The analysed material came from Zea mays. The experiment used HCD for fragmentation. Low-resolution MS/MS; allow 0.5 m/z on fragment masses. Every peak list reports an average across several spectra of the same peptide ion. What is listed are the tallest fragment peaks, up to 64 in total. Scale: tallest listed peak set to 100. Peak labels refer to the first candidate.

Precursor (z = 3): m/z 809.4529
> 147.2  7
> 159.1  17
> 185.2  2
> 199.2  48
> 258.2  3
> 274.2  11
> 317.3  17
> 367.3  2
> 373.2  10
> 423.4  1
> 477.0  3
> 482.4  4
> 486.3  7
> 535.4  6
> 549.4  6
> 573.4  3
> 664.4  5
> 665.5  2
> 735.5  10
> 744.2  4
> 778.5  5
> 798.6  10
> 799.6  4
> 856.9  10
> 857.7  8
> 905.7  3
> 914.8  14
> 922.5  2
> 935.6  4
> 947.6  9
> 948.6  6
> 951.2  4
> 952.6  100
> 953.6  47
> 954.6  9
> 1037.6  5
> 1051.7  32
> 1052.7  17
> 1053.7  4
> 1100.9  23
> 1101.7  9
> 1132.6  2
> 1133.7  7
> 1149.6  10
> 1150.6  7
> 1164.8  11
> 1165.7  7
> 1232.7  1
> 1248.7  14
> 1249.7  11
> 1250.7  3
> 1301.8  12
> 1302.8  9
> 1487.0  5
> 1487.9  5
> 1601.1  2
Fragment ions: y1 (147.2), immonium W (159.1), a2 (199.2), y3 (317.3), y10(2+) (477.0), y15(2+) (744.2), y8 (798.6), y8 iso1 (799.6), y17(2+) (856.9), y18-H2O(2+) (905.7), y18(2+) (914.8), b8-H2O (922.5), y10-NH3 (935.6), y10 (952.6), y10 iso1 (953.6), b9-NH3 (1037.6), y11 (1051.7), y11 iso1 (1052.7), y21(2+) (1100.9), y12 (1164.8), y12 iso1 (1165.7), y13 (1301.8), y13 iso1 (1302.8), y15 (1487.0), y15 iso1 (1487.9)
Peptide call: ILDWADIINAHIVPGPGIVDGLK
ID confidence: near certain
Close rivals: none found
Mods: none
Formula: C113H180N28O31
Calculated mass: 2425.3369 Da
Matched intensity: 70%
Bonds covered: 11 of 22